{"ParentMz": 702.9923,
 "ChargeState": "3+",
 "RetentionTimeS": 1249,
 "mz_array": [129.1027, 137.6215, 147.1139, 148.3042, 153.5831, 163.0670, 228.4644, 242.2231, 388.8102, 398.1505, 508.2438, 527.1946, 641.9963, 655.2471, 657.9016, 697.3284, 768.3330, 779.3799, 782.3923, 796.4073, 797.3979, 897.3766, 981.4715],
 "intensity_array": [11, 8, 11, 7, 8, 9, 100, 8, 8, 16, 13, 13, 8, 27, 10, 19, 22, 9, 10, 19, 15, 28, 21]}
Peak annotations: y1-H2O = 129.1027 | y1 = 147.1139 | b3 = 398.1505 | b4 = 527.1946 | b5 = 655.2471 | y6 = 697.3284 | b6 = 768.3330 | y7-NH3 = 779.3799 | y14-NH3++ = 782.3923 | y7 = 796.4073 | b7 = 897.3766 | y9 = 981.4715
Interpretation: MEHEQIETQGQVNHNGQK (very strong)
PTMs: none
Formula: C85H135N29O32S
Theoretical neutral mass: 2105.9549 Da
Precursor mass error: +0.1 ppm
Intensity explained: 52%
Bond coverage: 9 of 17
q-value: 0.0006
Taxon: Homo sapiens

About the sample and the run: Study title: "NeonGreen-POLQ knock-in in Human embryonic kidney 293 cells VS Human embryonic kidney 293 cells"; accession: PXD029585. The sample analysed here came from Homo sapiens. Sample details: strain: HEK-293T; material: nuclear extract; extract: mNeonGreen-Trap immunoprecipitation. Digestion: trypsin. Fragment spectra were generated by HCD and measured on Orbitrap Exploris 480.